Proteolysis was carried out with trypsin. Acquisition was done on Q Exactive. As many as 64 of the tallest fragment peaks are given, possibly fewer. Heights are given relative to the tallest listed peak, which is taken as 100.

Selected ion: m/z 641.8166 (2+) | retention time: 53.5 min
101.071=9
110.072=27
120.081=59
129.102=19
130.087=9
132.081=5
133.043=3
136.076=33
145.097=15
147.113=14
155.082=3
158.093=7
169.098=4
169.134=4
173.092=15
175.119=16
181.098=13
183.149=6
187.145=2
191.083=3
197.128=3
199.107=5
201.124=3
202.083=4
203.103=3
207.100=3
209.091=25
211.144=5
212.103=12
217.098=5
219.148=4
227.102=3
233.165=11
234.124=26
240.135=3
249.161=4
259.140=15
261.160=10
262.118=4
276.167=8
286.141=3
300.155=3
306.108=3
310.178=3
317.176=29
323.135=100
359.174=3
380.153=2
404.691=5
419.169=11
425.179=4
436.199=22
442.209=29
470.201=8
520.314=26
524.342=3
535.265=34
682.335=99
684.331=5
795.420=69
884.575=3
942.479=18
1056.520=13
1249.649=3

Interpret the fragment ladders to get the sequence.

With m/z 641.8166 and charge 2+, the precursor has a neutral mass of 1281.619 Da.

y series, C-terminal end first, starting from the mass of water plus a proton (19.018):
y1 175.119: +156.101 = R
y2 276.167: +101.048 = T
y3 436.199: +160.032 = C(+57.02)
y4 535.265: +99.066 = V
y5 682.335: +147.070 = F
y6 795.420: +113.085 = L/I
y7 942.479: +147.059 = F
y8 1056.520: +114.041 = N
Step from the last y ion to MH+: 226.11 = a gap, perhaps E + P

Partial sequence: <226.11>NFLFVC[+57.0215]TR. Mass does not tell L from I, so L stands for either.

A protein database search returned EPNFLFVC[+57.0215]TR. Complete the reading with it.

EP weighs 226.095, for the gap of 226.11.
Calculated mass 1281.618 Da; observed 1281.619 Da.

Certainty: near certain, 99%
Interpreted peaks:
- 120.081: immonium F
- 133.043: immonium C(cam)
- 158.093: y1-NH3+
- 175.119: y1+
- 199.107: a2+
- 209.091: b2-H2O+
- 212.103: internal-PN
- 227.102: b2+
- 233.165: internal-FL-CO
- 234.124: internal-NF-CO
- 259.140: y2-NH3+
- 261.160: internal-FL
- 262.118: internal-NF
- 276.167: y2+
- 323.135: b3-H2O+
- 359.174: internal-PNF
- 419.169: y3-NH3+
- 436.199: y3+
- 470.201: b4-H2O+
- 535.265: y4+
- 682.335: y5+
- 795.420: y6+
- 942.479: y7+
- 1056.520: y8+